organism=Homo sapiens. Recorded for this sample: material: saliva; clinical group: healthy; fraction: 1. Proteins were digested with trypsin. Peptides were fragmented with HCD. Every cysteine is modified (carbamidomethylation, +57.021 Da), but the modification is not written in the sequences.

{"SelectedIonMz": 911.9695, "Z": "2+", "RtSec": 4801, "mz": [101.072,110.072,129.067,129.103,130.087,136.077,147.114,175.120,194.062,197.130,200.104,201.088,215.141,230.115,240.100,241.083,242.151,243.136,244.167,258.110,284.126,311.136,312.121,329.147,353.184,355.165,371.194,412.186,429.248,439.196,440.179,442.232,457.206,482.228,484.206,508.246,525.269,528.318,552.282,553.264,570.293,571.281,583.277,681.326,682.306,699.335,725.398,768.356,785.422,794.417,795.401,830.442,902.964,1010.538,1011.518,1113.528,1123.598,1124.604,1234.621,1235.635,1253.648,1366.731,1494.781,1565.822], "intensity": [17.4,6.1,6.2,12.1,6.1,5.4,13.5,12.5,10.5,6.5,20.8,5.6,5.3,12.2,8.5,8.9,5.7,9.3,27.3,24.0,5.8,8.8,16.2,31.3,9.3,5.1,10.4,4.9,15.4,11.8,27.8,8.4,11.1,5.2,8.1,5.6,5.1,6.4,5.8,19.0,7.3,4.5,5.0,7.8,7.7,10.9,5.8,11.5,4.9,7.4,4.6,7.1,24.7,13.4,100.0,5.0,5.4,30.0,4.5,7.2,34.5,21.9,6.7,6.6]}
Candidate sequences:
1. QEAQLELPEQ(deam)QVGQPK 0.50
2. QEAQLELPEQQ(deam)VGQPK 0.50
Protein's organism: Homo sapiens; Observed mass: 1821.924 Da
Marked peaks (first sequence):
m/z 1011.518: y9
m/z 1253.648: y11
m/z 329.147: b3
m/z 1124.604: y10
m/z 440.179: b4-NH3
m/z 244.167: y2
m/z 902.964: prec-H2O(2+)
m/z 258.110: b2
m/z 1366.731: y12
m/z 200.104: int. AQ
m/z 553.264: b5-NH3
m/z 101.072: a1
m/z 312.121: b3-NH3
m/z 429.248: y4
m/z 147.114: y1
m/z 230.115: a2
m/z 129.103: y1-H2O
m/z 439.196: b4-H2O
m/z 457.206: b4
m/z 699.335: b6
m/z 371.194: int. QLE
m/z 353.184: int. QLE-H2O
m/z 243.136: int. LE
m/z 241.083: b2-NH3
m/z 311.136: b3-H2O
m/z 240.100: b2-H2O
m/z 442.232: int. EAQL
m/z 484.206: int. PEQ(deam)Q
m/z 681.326: b6-H2O
m/z 682.306: b6-NH3
m/z 794.417: b7-H2O
m/z 570.293: b5
m/z 1235.635: y11-H2O
m/z 1494.781: y13
m/z 1565.822: y14
m/z 528.318: y5
m/z 130.087: y1-NH3
m/z 552.282: b5-H2O
m/z 242.151: int. QL
m/z 201.088: int. EA
m/z 215.141: int. LE-CO
m/z 583.277: int. PEQ(deam)QV
m/z 785.422: y7
m/z 795.401: b7-NH3